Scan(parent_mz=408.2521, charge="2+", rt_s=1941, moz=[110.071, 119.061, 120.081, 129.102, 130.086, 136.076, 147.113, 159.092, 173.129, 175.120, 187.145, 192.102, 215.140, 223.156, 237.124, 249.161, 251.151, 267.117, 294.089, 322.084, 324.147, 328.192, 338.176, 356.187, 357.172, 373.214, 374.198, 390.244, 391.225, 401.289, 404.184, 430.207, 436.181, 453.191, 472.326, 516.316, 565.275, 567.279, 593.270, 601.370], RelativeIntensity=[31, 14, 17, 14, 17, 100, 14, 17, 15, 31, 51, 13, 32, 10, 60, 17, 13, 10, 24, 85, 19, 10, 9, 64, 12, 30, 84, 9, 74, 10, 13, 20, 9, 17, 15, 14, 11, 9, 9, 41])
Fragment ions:
| m/z | ion |
|---|---|
| 175.12 | y1 |
| 472.33 | y4 |
| 601.37 | y5 |
| 215.14 | b2 |
| 187.15 | a2 |
First choice: TLELALR
Probability: 0.90
Elemental formula: C36H66N10O11 | Precursor error: -2.0 ppm | Cleavages seen: 3 of 6 | Residues the ladder does not order: T1-L2, L4-L6

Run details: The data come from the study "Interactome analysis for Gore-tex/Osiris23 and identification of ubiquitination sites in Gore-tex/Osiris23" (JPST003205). In terms of species, the sample is from Drosophila melanogaster. Conditions of this sample: strain: Schneider 2 (S2) cells; material: cultured cells; medium: Sf-900II serum-free medium. Protein digestion was performed with trypsin.